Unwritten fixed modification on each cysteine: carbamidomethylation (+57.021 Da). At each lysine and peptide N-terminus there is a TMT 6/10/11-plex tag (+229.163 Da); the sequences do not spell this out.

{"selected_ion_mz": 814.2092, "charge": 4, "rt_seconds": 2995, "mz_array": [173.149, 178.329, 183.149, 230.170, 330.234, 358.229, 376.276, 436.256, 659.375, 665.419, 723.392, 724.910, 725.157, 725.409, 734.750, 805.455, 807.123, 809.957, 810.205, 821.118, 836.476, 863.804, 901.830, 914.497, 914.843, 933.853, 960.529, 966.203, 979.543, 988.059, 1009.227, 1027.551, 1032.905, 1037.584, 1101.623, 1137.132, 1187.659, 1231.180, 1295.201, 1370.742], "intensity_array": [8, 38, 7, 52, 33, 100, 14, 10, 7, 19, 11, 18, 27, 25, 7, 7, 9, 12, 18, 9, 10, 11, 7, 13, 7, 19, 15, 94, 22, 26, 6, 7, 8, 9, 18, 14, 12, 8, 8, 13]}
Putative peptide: QPPIQSTAGAVPVRNEKGEISMEK (prob. 99%)
Modified residues: only the fixed ones
Molecular formula: C133[13C]12H244N35[15N]3O43S
Theoretical neutral mass: 3252.8109 Da
Precursor error: -1.0 ppm
Matched intensity: 80%
Species: Homo sapiens
Precursor neutral mass: 3252.808 Da
Fragment annotation: 376.276 (y1) | 723.392 (y4) | 836.476 (y5) | 988.059 (y13++) | 1037.584 (y14++) | 1101.623 (y16++) | 734.750 (y16+++) | 1137.132 (y17++) | 1187.659 (y18++) | 1231.180 (y19++) | 821.118 (y19+++) | 1295.201 (y20++) | 863.804 (y20+++) | 933.853 (y22+++) | 966.203 (y23+++) | 724.910 (y23++++) | 358.229 (b1) | 665.419 (b4) | 979.543 (y13-NH3++) | 330.234 (a1) | 809.957 (precursor-NH3++++) | 436.256 (int. PPIQ) | 230.170 (intact tag) | 725.157 (y23++++ 13C) | 725.409 (y23++++ 13C2) | 810.205 (precursor-NH3++++ 13C)

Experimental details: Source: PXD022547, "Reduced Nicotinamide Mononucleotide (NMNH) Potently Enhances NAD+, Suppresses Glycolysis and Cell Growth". Taxonomy: Homo sapiens. Conditions of this sample: material: cultured cells. Digestion was done with trypsin. Mass spectrometer: Orbitrap Fusion Lumos. Fragmentation method: HCD.